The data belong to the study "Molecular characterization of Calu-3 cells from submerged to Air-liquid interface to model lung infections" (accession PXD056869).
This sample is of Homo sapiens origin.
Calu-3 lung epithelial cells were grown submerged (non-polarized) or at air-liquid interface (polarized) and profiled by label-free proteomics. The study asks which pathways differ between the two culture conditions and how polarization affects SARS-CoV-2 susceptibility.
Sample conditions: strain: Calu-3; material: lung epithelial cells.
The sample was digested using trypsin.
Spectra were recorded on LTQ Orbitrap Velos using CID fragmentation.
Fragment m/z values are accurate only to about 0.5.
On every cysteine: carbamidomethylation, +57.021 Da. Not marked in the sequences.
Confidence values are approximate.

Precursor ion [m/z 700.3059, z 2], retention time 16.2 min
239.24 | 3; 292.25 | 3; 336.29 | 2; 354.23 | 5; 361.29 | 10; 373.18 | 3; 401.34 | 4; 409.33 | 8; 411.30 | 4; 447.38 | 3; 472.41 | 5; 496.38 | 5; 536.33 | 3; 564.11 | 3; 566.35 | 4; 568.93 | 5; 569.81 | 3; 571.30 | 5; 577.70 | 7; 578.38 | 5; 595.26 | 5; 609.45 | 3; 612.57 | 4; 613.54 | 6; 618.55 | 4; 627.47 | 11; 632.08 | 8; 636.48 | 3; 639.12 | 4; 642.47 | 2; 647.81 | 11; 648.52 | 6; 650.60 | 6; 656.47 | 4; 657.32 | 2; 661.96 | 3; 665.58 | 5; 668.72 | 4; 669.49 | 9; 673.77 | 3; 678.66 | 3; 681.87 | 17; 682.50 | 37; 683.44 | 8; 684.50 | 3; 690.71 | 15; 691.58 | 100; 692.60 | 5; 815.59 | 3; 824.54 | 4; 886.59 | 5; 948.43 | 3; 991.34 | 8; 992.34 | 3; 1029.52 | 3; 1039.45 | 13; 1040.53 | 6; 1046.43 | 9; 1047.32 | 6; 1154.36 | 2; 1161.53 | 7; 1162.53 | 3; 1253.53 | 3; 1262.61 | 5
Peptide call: HTDCPGHADYVK [good, 90%]
Modified residues: only the fixed ones; Elemental formula: C59H86N18O20S; Explained intensity: 42%; Bonds covered: 8 of 11; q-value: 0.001; Precursor neutral mass: 1398.597 Da; Order not shown by the fragments: P5-H7, A8-D9
Peak identities:
b2: 239.24
b3-H2O: 336.29
b3: 354.23
y3: 409.33
y5-NH3: 578.38
y5: 595.26
b11++: 627.47
p-H2O++: 691.58
y8: 886.59
b9: 991.34
b9 M+1: 992.34
y9-NH3: 1029.52
y9: 1046.43
y9 M+1: 1047.32
b10: 1154.36
y10: 1161.53
y10 M+1: 1162.53
b11: 1253.53
y11: 1262.61